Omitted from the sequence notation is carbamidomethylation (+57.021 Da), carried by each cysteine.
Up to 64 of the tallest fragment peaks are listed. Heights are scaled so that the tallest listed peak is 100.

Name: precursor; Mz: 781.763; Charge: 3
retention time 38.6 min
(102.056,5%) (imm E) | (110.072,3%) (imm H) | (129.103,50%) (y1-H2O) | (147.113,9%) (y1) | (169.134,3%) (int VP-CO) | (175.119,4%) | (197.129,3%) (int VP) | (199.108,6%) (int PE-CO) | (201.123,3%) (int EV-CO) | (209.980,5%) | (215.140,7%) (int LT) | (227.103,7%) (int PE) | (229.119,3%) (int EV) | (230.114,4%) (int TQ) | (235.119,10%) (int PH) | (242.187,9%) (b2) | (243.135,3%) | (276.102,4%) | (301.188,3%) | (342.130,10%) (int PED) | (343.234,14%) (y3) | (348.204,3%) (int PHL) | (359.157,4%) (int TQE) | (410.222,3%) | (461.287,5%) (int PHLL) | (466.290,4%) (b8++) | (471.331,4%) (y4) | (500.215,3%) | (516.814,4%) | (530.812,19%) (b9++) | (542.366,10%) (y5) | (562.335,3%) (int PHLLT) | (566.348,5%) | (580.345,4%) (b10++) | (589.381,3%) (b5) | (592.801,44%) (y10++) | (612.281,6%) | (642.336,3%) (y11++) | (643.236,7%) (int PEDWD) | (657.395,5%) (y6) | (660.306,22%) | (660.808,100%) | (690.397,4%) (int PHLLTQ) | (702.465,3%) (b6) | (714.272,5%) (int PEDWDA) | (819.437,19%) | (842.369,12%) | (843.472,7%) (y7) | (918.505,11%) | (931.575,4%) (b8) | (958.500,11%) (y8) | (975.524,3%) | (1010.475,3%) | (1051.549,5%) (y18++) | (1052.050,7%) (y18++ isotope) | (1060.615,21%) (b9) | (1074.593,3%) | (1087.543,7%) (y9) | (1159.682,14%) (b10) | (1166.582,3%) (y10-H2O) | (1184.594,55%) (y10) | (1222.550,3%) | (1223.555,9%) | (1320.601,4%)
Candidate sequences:
1. LKPHLLTQEVPEDWDAKPVK (prob. 0.99)
Calculated mass: 2342.2634 Da
Matched intensity: 64%
Bonds covered: 14 of 19
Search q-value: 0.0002

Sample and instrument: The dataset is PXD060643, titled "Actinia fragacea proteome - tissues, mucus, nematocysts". The sample is from Actinia fragacea. Conditions of this sample: extract: SDT buffer protein extract, trypsin digest. The peptides result from digestion with trypsin. Acquisition: HCD on Q Exactive HF.